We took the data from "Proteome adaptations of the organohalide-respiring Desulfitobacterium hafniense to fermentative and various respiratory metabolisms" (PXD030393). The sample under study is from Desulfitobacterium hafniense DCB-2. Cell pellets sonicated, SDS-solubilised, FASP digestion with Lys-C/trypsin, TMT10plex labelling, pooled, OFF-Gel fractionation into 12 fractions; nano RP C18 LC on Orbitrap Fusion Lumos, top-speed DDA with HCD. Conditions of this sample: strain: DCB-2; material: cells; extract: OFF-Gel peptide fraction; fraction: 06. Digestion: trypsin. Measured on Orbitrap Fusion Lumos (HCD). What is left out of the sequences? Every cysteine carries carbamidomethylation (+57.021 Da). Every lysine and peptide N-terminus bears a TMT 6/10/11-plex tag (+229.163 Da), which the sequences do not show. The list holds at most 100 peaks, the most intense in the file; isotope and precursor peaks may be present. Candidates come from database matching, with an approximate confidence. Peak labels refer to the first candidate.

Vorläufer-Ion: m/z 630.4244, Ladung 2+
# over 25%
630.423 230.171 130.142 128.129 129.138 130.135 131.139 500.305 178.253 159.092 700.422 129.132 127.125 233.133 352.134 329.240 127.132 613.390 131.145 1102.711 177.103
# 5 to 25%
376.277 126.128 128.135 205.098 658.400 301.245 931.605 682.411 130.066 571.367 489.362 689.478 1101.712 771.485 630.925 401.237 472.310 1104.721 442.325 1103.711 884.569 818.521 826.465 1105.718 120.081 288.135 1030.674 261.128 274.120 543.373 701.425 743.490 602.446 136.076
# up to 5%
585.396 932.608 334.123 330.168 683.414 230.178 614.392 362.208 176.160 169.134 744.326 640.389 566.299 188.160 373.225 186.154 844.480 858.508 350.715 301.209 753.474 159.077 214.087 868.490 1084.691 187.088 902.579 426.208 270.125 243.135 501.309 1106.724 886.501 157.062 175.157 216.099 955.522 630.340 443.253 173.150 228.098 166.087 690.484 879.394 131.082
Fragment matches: 376.277 y1, 489.362 y2, 602.446 y3, 689.478 y4, 818.521 y5, 931.605 y6, 329.240 b1, 442.325 b2, 571.367 b3, 658.400 b4, 771.485 b5, 884.569 b6, 640.389 b4-H2O, 753.474 b5-H2O, 301.245 a1, 543.373 a3, 743.490 a5, 630.423 precursor(2+), 330.168 int LES, 443.253 int LESL, 230.171 whole tag, 126.128 reporter ion, 127.125 reporter ion, 127.132 reporter ion, 128.129 reporter ion, 128.135 reporter ion, 129.132 reporter ion, 129.138 reporter ion, 130.135 reporter ion, 130.142 reporter ion, 131.139 reporter ion, 131.145 reporter ion, 630.925 precursor(2+) 13C, 690.484 y4 13C, 932.608 y6 13C
Possible sequences:
1. VLESLLK (confidence 99%)
PTMs: only the fixed ones | Molecular formula: C53[13C]8H108N10[15N]2O15 | Calculated monoisotopic mass: 1258.8266 Da | Mass error: +6.0 ppm | Share of listed intensity explained: 57% | Bond coverage: 6 of 6 | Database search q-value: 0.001 | Organism: Desulfitobacterium hafniense | Observed mass: 1258.834 Da | Order not shown by the fragments: none